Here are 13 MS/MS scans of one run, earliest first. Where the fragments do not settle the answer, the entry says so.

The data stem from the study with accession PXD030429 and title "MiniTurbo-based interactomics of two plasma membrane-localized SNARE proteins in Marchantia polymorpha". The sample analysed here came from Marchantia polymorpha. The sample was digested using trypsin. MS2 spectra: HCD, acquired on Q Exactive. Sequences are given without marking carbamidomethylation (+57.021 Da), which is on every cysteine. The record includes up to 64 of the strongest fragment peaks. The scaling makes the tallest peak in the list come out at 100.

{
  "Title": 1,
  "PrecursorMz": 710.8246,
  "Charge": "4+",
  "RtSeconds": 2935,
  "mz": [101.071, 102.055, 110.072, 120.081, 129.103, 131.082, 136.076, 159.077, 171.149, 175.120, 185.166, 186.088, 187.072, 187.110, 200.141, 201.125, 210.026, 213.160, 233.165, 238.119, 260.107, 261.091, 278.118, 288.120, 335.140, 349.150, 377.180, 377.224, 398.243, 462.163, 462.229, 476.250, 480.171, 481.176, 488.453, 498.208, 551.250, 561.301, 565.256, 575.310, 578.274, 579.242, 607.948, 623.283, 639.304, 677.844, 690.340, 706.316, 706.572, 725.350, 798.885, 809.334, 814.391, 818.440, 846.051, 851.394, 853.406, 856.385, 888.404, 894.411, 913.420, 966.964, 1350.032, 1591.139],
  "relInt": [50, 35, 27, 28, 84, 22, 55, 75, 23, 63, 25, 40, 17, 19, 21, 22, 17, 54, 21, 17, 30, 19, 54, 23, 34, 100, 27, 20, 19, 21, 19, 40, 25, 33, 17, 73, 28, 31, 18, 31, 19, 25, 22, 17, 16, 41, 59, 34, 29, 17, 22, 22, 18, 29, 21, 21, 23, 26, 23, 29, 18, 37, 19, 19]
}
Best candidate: TGENGFKEHQDFDETSQAKDVVSDR as its M+1 isotope
Posterior probability: 0.55
Alternatives: TGEN(+0.98)GFKEHQDFDETSQAKDVVSDR [0.40]
The extra dalton could be deamidation or an isotope peak.
Identified fragments for the first candidate: 159.077 is b(2) | 175.120 is y(1) | 690.340 is y(6) | 101.071 is imm Q | 476.250 is y(4) | 102.055 is imm E | 706.316 is precursor-NH3^4 | 575.310 is y(5) | 706.572 is precursor-NH3^4 iso1 | 894.411 is y(23)^3 | 818.440 is y(7) | 120.081 is imm F | 110.072 is imm H | 377.180 is y(3) | 856.385 is y(15)^2 | 579.242 is b(15)^3 | 288.120 is b(3) | 798.885 is y(14)^2 | 809.334 is b(14)-NH3^2 | 131.082 is a(2) | 851.394 is y(22)^3 | 913.420 is y(24)^3 | 725.350 is y(13)^2

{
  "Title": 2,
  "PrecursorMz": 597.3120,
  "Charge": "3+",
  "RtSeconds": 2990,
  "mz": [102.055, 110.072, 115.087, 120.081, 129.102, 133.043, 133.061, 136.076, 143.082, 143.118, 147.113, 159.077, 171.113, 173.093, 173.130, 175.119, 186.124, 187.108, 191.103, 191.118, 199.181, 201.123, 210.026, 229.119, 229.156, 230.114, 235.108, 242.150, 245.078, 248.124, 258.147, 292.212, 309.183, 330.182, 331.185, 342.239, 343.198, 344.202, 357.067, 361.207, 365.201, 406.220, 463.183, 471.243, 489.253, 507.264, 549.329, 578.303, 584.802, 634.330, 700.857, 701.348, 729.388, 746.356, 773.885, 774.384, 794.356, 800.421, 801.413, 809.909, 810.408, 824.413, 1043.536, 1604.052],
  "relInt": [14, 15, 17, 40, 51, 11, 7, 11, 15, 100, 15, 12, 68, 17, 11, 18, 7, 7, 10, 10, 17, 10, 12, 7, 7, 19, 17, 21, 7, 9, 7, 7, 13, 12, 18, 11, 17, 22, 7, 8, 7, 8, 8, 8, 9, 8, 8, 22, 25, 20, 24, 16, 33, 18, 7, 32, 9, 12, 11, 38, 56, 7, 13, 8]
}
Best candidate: AVAFDEIDKAPEEKAR as its M+1 isotope
Posterior probability: 0.90
Bonds covered: 7 of 15; Residues the ladder does not order: A1-V2, D5-I7, D8-K9, P11-A15
Identified fragments: 143.118 is a(2) | 171.113 is b(2) | 810.408 is y(14)^2 iso1 | 120.081 is imm F | 809.909 is y(14)^2 | 729.388 is y(6) | 774.384 is y(13)^2 | 700.857 is y(12)^2 | 242.150 is b(3) | 634.330 is y(11)-H2O^2 | 175.119 is y(1) | 102.055 is imm E | 1043.536 is y(9) | 800.421 is y(7) | 463.183 is AFDE internal | 365.201 is y(6)^2

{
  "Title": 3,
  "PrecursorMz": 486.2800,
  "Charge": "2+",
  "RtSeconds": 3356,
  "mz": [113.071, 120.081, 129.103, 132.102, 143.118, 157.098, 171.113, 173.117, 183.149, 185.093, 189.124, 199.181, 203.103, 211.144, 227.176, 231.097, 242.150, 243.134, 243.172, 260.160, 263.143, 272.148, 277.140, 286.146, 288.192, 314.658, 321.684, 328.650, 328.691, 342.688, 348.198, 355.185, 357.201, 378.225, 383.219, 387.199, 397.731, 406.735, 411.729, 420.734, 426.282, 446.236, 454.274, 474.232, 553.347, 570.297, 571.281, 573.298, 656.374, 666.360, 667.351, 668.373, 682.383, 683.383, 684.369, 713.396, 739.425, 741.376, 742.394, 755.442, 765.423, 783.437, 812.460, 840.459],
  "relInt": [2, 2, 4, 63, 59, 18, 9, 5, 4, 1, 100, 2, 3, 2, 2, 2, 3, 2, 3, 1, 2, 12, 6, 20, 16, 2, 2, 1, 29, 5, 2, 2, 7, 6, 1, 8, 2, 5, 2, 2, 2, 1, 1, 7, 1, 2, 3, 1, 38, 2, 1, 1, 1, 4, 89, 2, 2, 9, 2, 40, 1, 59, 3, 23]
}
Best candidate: TERSPIVGL
Posterior probability: 0.99
Bonds covered: 7 of 8; Residues the ladder does not order: T1-E2
Identified fragments: 189.124 is y(2) | 684.369 is b(6) | 132.102 is y(1) | 783.437 is b(7) | 755.442 is a(7) | 656.374 is a(6) | 840.459 is b(8) | 286.146 is b(5)^2 | 157.098 is VG internal | 288.192 is y(3) | 171.113 is y(2)-H2O | 387.199 is b(3) | 474.232 is b(4) | 277.140 is b(5)-H2O^2 | 342.688 is b(6)^2 | 129.103 is VG-CO internal | 183.149 is PI-CO internal | 812.460 is a(8) | 203.103 is a(2) | 571.281 is b(5) | 231.097 is b(2) | 211.144 is PI internal | 411.729 is b(8)-H2O^2 | 420.734 is b(8)^2 | 666.360 is b(6)-H2O | 765.423 is b(7)-H2O | 383.219 is b(7)-H2O^2 | 185.093 is SP internal | 446.236 is a(4)

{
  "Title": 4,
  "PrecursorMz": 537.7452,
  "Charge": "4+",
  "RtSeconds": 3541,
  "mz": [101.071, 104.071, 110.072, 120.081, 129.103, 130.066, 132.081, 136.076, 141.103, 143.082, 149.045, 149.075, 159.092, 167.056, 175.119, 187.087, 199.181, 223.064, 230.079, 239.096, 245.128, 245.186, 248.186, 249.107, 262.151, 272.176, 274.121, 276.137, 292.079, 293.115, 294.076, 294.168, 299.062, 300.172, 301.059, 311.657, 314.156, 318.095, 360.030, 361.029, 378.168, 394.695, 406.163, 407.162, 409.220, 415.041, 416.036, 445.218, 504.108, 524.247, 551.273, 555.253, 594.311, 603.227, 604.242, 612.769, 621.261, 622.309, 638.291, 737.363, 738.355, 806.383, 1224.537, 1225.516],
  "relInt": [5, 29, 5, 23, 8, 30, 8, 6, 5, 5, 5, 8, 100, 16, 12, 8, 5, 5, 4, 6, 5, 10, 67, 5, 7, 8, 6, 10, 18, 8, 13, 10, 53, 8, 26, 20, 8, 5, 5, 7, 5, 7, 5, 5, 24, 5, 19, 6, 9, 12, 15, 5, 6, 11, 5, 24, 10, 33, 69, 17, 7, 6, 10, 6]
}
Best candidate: RHQEAPSTSDDWVNDFSR as its M+1 isotope
Posterior probability: 0.99
Bonds covered: 12 of 17; Residues the ladder does not order: R1-H2, Q3-E4, P6-S7, T8-D10
Identified fragments: 159.092 is imm W | 638.291 is y(5) | 622.309 is b(5) | 409.220 is y(3) | 612.769 is b(11)^2 | 120.081 is imm F | 311.657 is b(5)^2 | 737.363 is y(6) | 551.273 is b(4) | 175.119 is y(1) | 524.247 is y(4) | 603.227 is PSTSDD internal | 621.261 is y(5)-NH3 | 276.137 is b(4)^2 | 1224.537 is b(11) | 294.168 is b(2) | 262.151 is y(2) | 394.695 is b(7)-H2O^2 | 445.218 is b(8)-H2O^2 | 594.311 is a(5) | 806.383 is b(7) | 110.072 is imm H | 318.095 is SDD internal | 555.253 is b(10)^2 | 245.128 is y(2)-NH3 | 101.071 is imm Q | 230.079 is ND internal

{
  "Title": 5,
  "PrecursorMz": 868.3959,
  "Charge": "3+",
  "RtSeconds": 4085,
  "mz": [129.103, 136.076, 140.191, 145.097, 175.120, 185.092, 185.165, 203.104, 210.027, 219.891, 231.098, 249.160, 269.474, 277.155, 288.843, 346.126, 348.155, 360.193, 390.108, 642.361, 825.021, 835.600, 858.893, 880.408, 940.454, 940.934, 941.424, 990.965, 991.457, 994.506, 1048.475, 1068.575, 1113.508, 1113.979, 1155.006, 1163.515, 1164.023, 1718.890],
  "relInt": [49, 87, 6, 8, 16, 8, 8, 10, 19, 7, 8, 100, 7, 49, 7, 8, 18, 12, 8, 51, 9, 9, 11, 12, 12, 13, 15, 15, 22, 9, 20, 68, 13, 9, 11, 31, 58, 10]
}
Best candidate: LYTEDTYCN(+0.98)DMKPETVPEIQR
Posterior probability: 0.70
Alternatives: LYTEDTYCNDMKPETVPEIQR as its M+1 isotope [0.10]
The extra dalton could be deamidation or an isotope peak.
Identified fragments for the first candidate: 249.160 is a(2) | 136.076 is imm Y | 1068.575 is y(9) | 1164.023 is y(19)^2 | 642.361 is y(5) | 277.155 is b(2) | 991.457 is y(16)^2 | 175.120 is y(1) | 940.934 is y(15)^2 | 360.193 is b(3)-H2O | 1155.006 is y(19)-H2O^2 | 203.104 is TE-CO internal | 231.098 is TE internal | 346.126 is TED internal

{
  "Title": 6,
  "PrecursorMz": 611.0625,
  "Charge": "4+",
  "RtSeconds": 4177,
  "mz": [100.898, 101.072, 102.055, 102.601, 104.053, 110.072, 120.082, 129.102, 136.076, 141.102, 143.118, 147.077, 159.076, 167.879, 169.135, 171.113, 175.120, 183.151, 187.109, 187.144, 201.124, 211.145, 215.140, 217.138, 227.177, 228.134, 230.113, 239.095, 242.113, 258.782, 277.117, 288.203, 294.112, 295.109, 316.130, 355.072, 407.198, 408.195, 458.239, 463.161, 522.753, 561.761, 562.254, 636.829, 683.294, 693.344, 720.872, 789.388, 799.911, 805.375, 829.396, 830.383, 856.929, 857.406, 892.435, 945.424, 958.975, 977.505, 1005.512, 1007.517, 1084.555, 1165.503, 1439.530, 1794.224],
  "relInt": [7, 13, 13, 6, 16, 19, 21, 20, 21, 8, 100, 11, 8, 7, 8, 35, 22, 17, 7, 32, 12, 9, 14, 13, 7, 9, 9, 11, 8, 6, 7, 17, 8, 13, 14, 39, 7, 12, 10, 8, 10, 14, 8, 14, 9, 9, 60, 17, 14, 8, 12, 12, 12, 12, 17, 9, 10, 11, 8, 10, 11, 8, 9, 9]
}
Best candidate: GISGPIMANGTPAYNGHLRDELR as its M+2 isotope
Posterior probability: 0.90
Bonds covered: 7 of 22; Residues the ladder does not order: G1-I2, S3-A8, G10-T11, P12-A13, Y14-E21
Identified fragments: 143.118 is a(2) | 720.872 is y(12)^2 | 171.113 is b(2) | 175.120 is y(1) | 136.076 is imm Y | 110.072 is imm H | 288.203 is y(2) | 104.053 is imm M | 636.829 is y(10)^2 | 799.911 is y(14)^2 | 102.055 is imm E | 856.929 is y(15)^2 | 1005.512 is y(18)-H2O^2 | 242.113 is SGP internal

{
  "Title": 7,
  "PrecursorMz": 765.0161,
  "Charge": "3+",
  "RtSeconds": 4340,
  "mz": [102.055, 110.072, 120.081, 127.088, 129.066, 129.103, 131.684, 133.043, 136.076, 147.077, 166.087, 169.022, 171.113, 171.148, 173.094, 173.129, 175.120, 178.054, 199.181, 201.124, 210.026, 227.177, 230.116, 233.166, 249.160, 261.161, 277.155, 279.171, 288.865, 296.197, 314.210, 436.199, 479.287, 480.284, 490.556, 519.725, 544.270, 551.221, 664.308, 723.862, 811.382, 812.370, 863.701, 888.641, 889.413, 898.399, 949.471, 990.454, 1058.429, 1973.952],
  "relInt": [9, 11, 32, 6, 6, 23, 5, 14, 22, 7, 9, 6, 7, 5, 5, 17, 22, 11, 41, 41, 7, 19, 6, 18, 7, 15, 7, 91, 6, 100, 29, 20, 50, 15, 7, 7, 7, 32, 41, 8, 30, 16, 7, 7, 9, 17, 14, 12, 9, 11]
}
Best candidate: IIAPHTDSNLGDCSFLDTCR as its M+1 isotope
Posterior probability: 0.90
Bonds covered: 9 of 19; Residues the ladder does not order: A3-N9, L10-D12, T18-C19
Identified fragments: 664.308 is y(5) | 199.181 is a(2) | 120.081 is imm F | 551.221 is y(4) | 811.382 is y(6) | 175.120 is y(1) | 436.199 is y(3) | 227.177 is b(2) | 898.399 is y(7) | 949.471 is b(9) | 133.043 is imm C(cam) | 110.072 is imm H | 1058.429 is y(8)

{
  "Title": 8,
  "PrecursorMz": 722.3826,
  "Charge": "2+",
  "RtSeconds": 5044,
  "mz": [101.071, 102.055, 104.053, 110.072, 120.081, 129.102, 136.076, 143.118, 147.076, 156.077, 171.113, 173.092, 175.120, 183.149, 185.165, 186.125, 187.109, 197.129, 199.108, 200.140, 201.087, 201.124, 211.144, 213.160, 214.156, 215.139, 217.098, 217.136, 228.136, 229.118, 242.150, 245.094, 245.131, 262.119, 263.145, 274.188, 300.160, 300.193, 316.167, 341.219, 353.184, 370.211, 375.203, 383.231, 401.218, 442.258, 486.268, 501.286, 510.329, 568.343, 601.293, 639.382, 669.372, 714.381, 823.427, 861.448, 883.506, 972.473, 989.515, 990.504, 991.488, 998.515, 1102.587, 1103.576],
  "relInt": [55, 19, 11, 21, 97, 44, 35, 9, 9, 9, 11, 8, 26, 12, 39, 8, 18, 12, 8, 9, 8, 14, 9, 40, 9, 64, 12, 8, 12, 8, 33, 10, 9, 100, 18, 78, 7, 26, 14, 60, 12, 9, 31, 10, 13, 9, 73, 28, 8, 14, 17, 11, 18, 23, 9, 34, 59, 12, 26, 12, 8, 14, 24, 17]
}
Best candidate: FNLADPFAGKPAPV
Posterior probability: 0.99
Bonds covered: 7 of 13; Residues the ladder does not order: F1-N2, A4-D5, P6-F7, G9-K10, P11-A12, P13-V14
Identified fragments: 262.119 is b(2) | 120.081 is imm F | 215.139 is y(2) | 883.506 is y(9) | 375.203 is b(3) | 501.286 is PFAGK internal | 568.343 is y(6) | 316.167 is PFA internal | 197.129 is y(2)-H2O | 639.382 is y(7) | 245.094 is b(2)-NH3 | 383.231 is y(4) | 442.258 is y(9)^2

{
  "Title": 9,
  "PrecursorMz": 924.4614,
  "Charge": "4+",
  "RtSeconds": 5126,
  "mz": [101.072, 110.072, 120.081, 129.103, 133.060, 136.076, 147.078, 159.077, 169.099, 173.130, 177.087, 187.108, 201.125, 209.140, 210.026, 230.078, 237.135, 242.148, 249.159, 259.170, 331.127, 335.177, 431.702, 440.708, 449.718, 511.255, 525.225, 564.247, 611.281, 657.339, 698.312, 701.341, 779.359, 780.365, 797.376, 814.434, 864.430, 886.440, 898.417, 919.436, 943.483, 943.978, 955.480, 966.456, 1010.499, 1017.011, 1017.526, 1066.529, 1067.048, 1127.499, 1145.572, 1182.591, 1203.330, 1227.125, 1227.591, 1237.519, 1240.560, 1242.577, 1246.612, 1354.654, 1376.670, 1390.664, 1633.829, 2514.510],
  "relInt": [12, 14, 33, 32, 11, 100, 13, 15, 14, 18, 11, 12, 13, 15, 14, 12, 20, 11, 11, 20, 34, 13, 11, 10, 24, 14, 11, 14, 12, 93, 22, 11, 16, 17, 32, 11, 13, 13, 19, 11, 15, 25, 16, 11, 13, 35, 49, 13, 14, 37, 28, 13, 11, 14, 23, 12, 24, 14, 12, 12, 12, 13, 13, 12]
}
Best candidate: HVTTGDSVTGGDLYGTVFENSLIEHHIGVPPGAMGK as its M+2 isotope
Posterior probability: 0.90
Bonds covered: 14 of 35; Residues the ladder does not order: H1-V2, T3-G5, G10-D12, G15-V17, E19-I23, E24-V29, P30-A33, M34-K36
Identified fragments: 136.076 is imm Y | 657.339 is y(7) | 1127.499 is b(12) | 1017.011 is y(19)^2 | 331.127 is ENS internal | 120.081 is imm F | 129.103 is y(1)-H2O | 797.376 is b(8) | 1145.572 is y(22)^2 | 943.978 is y(18)^2 iso1 | 1240.560 is b(13) | 449.718 is b(9)^2 | 698.312 is b(7) | 237.135 is b(2) | 898.417 is b(9) | 173.130 is VT-CO internal | 780.365 is b(8)-H2O iso1 | 779.359 is b(8)-H2O | 943.483 is y(18)^2 | 159.077 is TG internal | 209.140 is a(2) | 564.247 is b(12)^2 | 1227.125 is y(23)^2 | 110.072 is imm H | 1066.529 is y(31)^3 | 201.125 is VT internal | 1182.591 is b(23)^2 | 335.177 is y(3) | 187.108 is y(2)-NH3 | 611.281 is b(6) | 230.078 is GGD internal | 919.436 is precursor-H2O^4 | 440.708 is b(9)-H2O^2

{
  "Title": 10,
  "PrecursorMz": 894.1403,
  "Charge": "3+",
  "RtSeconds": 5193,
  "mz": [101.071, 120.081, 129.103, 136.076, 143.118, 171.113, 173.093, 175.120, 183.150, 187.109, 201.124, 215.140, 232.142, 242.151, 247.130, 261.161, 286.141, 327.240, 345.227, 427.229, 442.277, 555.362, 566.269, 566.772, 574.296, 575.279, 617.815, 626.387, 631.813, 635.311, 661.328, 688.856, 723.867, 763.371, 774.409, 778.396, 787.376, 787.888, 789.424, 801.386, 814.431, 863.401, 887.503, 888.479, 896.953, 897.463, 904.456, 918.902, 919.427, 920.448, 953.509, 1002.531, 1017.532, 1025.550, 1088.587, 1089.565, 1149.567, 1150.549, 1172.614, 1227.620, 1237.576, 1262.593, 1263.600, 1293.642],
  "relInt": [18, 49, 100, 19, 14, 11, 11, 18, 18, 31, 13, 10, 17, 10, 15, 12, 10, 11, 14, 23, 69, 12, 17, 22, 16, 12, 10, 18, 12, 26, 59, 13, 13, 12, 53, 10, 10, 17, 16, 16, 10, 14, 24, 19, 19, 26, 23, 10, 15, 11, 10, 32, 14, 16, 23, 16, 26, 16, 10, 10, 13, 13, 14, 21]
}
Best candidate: KVVDALKAEGVEFGSFDILSNDAVR as its M+1 isotope
Posterior probability: 0.90
Bonds covered: 11 of 24; Residues the ladder does not order: K1-V3, D4-L6, K7-F13, G14-S15, N21-D22, A23-V24
Identified fragments: 661.328 is y(6) | 774.409 is y(7) | 120.081 is imm F | 1002.531 is y(9) | 1149.567 is y(10) | 887.503 is y(8) | 1293.642 is y(12) | 896.953 is b(17)^2 | 175.120 is y(1) | 626.387 is b(6) | 574.296 is y(5) | 919.427 is y(17)-NH3^2 | 345.227 is y(3) | 327.240 is b(3) | 286.141 is VDA internal | 953.509 is b(18)^2

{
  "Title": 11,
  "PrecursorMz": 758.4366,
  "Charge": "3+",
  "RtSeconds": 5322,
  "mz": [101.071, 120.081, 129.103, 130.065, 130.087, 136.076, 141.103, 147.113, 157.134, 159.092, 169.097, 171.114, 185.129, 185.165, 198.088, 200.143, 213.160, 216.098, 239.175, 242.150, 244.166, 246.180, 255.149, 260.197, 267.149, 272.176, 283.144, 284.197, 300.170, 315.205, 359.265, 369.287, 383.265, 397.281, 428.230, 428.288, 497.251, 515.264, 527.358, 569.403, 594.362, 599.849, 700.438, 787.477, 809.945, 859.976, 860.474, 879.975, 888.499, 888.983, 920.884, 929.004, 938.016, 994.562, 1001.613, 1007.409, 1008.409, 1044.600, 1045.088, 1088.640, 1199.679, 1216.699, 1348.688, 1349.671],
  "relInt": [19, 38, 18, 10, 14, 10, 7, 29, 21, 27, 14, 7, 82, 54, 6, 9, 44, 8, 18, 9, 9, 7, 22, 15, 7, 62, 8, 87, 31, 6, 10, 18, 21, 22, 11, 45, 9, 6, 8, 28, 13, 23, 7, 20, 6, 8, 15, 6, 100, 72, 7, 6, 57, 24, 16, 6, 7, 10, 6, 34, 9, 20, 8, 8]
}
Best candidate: IAVIVGTVTDDVRLYEVPALK as its M+2 isotope
Posterior probability: 0.99
Bonds covered: 10 of 20; Residues the ladder does not order: I1-A2, V5-G6, T7-D11, R13-E16, P18-A19
Identified fragments: 284.197 is b(3) | 185.129 is b(2) | 938.016 is y(17)^2 | 428.288 is y(4) | 1088.640 is y(9) | 147.113 is y(1) | 994.562 is y(18)^2 | 397.281 is b(4) | 157.134 is a(2) | 383.265 is AVIV internal | 129.103 is y(1)-H2O | 369.287 is a(4) | 860.474 is y(15)^2 iso1 | 260.197 is y(2) | 130.087 is y(1)-NH3 | 594.362 is y(10)^2 | 136.076 is imm Y | 527.358 is y(5) | 859.976 is y(15)^2 | 929.004 is y(17)-H2O^2 | 879.975 is y(16)-NH3^2

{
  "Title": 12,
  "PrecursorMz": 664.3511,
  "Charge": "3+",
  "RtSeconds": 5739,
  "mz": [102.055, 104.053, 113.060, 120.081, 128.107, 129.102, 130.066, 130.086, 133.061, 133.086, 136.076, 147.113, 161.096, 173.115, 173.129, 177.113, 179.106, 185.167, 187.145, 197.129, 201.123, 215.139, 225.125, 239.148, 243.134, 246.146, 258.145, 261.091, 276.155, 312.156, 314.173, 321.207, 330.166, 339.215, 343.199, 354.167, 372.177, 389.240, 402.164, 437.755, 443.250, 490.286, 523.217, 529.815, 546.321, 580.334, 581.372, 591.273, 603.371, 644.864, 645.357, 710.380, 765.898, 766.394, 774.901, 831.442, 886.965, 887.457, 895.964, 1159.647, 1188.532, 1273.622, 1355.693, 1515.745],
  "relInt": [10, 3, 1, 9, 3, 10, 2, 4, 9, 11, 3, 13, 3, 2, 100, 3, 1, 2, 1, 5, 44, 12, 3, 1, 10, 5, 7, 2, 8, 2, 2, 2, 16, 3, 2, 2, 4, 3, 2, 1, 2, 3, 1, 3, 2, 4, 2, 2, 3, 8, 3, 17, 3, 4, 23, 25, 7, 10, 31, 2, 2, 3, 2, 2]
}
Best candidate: SLELEMETAIRDLTLEK
Posterior probability: 0.99
Bonds covered: 13 of 16; Residues the ladder does not order: S1-L2, A9-I10, R11-D12
Identified fragments: 173.129 is a(2) | 201.123 is b(2) | 895.964 is y(15)^2 | 831.442 is y(14)^2 | 774.901 is y(13)^2 | 710.380 is y(12)^2 | 330.166 is b(3) | 147.113 is y(1) | 215.139 is LT internal | 102.055 is imm E | 887.457 is y(15)-NH3^2 | 243.134 is LE internal | 129.102 is y(1)-H2O | 644.864 is y(11)^2 | 276.155 is y(2) | 886.965 is y(15)-H2O^2 | 258.145 is y(2)-H2O | 197.129 is LT-H2O internal | 372.177 is ELE internal | 766.394 is y(13)-NH3^2 | 130.086 is y(1)-NH3 | 580.334 is y(10)^2 | 389.240 is y(3) | 225.125 is LE-H2O internal | 104.053 is imm M | 765.898 is y(13)-H2O^2 | 529.815 is y(9)^2 | 490.286 is y(4) | 603.371 is y(5) | 312.156 is b(3)-H2O | 443.250 is b(4) | 354.167 is ELE-H2O internal | 261.091 is EM internal | 130.066 is y(2)-NH3^2 | 187.145 is LT-CO internal | 437.755 is y(7)^2

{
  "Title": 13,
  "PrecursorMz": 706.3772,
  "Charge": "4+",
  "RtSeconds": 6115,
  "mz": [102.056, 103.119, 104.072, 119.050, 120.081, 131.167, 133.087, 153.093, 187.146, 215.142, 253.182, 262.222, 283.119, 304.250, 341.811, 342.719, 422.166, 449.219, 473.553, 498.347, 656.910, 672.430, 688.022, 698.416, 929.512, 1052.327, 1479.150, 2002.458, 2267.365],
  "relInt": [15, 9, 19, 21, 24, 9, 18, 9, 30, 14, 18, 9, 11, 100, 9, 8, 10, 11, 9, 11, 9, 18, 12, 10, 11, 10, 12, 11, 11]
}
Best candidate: TLGADATVLVTHNIEDIEQEVAEILK as its M+1 isotope
Posterior probability: 0.60
Identified fragments: 187.146 is y(3)^2 | 672.430 is y(6) | 102.056 is imm E | 215.142 is b(2)